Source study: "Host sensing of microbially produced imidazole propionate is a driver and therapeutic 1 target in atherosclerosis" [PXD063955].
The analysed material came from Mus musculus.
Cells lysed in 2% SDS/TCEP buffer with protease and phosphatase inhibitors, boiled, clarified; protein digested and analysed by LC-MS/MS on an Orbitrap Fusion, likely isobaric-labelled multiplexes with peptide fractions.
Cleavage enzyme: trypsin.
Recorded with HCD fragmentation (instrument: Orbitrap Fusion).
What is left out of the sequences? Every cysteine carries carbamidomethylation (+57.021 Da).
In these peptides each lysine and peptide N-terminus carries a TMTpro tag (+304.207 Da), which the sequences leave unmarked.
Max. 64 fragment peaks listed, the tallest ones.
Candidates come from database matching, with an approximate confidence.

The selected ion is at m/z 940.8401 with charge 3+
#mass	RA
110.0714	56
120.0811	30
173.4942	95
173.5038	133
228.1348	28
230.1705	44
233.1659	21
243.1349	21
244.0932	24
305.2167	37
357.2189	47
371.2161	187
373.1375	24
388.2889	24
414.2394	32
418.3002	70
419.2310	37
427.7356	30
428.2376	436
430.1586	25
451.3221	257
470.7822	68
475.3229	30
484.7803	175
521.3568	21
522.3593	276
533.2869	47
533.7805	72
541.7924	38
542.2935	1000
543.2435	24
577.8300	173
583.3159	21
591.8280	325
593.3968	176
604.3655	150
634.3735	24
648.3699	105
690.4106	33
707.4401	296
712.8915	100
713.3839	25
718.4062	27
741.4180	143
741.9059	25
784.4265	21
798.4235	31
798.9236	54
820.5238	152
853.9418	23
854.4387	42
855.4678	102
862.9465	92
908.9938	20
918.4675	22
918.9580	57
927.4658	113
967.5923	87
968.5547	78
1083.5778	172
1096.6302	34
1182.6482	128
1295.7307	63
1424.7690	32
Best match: LGEHNIDVLEGNEQFINAAK picked at isotope +1 - 90%
Elemental formula: C112[13C]14H201N29[15N]4O39
Monoisotopic mass: 2818.5111 Da
Measured neutral mass: 2819.498 Da (M+1 peak)
Residues the ladder does not order: G11-N12
Identified fragments:
Imm-H 110.0714
Imm-F 120.0811
internal-NI 228.1348
internal-LE 243.1349
internal-NE 244.0932
tag ion 305.2167
b4^2 371.2161
b1 418.3002
b5-H2O^2 419.2310
b5^2 428.2376
internal-EGNE 430.1586
y1 451.3221
b2 475.3229
b6^2 484.7803
y2 522.3593
b7-H2O^2 533.2869
b7-NH3^2 533.7805
b7^2 542.2935
b8-NH3^2 583.3159
b8^2 591.8280
y3 593.3968
b3 604.3655
b9^2 648.3699
y4-NH3 690.4106
y4 707.4401
b10^2 712.8915
b4 741.4180
b12^2 798.4235
b12^2 13C 798.9236
y5 820.5238
b13-H2O^2 853.9418
b13-NH3^2 854.4387
b5 855.4678
b13^2 862.9465
b14-NH3^2 918.4675
y6 967.5923
b6 968.5547
b7 1083.5778
b8 1182.6482
b9 1295.7307
b10 1424.7690